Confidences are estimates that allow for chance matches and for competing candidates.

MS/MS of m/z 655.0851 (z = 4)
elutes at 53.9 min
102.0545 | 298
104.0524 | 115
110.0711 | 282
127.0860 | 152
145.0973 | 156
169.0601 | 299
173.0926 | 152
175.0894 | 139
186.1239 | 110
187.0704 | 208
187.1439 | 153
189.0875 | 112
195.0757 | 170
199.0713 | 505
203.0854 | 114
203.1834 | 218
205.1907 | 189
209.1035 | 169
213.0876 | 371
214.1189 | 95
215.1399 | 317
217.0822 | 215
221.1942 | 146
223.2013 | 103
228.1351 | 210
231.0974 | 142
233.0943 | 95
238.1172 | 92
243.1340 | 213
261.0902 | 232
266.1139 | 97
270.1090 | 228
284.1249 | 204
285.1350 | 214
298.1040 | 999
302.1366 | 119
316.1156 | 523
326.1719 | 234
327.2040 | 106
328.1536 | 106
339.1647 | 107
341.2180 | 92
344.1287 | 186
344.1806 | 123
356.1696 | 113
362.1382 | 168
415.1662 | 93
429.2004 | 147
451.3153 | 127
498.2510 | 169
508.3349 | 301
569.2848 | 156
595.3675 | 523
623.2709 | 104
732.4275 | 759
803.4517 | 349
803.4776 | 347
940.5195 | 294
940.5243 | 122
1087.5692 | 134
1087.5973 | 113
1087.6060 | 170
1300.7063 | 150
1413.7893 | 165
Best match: [+42.0106]-GSELETAMETLINVFHAHSGK[+304.2054]
Confidence: high, 99%
Modified residues: acetylation on the N-terminus and an iTRAQ 8-plex tag on K21
Chemical formula: C107[13C]7H181N30[15N]O37S
Theoretical neutral mass: 2616.3161 Da
Error: -1.8 ppm
Intensity explained: 50%
Backbone bonds with an ion: 12 of 20
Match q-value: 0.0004
Protein match: Protein S100-A1 (S100A1, A0ABI7WT76)
Position in protein: 162-182
Taxon: Felis catus
Stretches of unproven order: G1-S2, E5-L11, N13-V14
Ions assigned:
mz,ion
102.05,imm. E
104.05,imm. M
110.07,imm. H
169.06,b2-H2O
187.07,b2
284.12,int(ETA-H2O)
298.10,b3-H2O
302.14,int(ETA)
316.12,b3
326.17,int(LET-H2O)
327.20,int(INV)
341.22,int(LIN)
344.13,int(MET-H2O)
344.18,int(LET)
356.17,int(FHA)
362.14,int(MET)
429.20,b4
451.32,y1
508.33,y2
595.37,y3
732.43,y4
803.48,y5
940.52,y6
1087.60,y7
1300.71,y9
1413.79,y10

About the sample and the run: Sample species: Felis catus. Recorded for this sample: time: 7 days post-infection. For digestion, trypsin was used. Analysis was carried out on TripleTOF 5600.